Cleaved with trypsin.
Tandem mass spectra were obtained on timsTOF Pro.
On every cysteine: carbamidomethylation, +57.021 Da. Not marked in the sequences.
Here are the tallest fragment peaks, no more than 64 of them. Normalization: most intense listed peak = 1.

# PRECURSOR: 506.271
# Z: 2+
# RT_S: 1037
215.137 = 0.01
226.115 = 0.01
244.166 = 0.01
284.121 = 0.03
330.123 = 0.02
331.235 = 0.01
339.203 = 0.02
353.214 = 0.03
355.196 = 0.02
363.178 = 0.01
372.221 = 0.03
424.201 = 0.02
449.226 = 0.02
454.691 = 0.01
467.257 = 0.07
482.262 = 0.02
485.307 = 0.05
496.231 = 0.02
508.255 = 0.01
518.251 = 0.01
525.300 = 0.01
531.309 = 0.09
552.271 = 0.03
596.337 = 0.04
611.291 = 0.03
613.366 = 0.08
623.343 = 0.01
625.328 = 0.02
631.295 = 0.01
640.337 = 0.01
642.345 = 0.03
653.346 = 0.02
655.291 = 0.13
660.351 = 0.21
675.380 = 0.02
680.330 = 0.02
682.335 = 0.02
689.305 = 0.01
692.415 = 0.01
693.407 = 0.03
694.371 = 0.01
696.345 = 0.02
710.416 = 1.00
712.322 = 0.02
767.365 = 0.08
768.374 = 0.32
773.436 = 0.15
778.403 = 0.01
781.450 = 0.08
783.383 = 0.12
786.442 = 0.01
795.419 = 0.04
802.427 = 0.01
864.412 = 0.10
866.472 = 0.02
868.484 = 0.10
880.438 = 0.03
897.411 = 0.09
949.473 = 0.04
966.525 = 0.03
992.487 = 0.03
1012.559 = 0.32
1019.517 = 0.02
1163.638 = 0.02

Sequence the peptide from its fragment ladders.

The neutral mass is 1010.527 Da for the 2+ precursor at m/z 506.271.

Here is the y series, read from the C-terminus and starting from water plus a proton (19.018):
y2 244.166: +225.148 = maybe K + P; order not shown
y3 372.221: +128.055 = Q
y4 485.307: +113.086 = L/I
y5 613.366: +128.059 = Q
y6 710.416: +97.050 = P
y7 781.450: +71.034 = A
y8 868.484: +87.034 = S
The last y ion falls 143.05 short of MH+, which corresponds to T with the terminal +42.01

Together the steps give (ac)-TSAPQLQ{225.148}, with each open stretch written as its mass. L is written for L/I.

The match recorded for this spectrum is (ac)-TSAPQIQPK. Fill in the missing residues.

225.148 = PK (calculated 225.148)
Peptide mass: 1010.540 Da (calculated).

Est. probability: 0.99
Fragment annotation:
- 244.166: y2
- 284.121: b3-H2O
- 339.203: PQI internal
- 355.196: y3-NH3
- 372.221: y3
- 467.257: PQIQ internal
- 485.307: y4
- 596.337: y5-NH3
- 613.366: y5
- 640.337: b6
- 710.416: y6
- 768.374: b7
- 781.450: y7
- 868.484: y8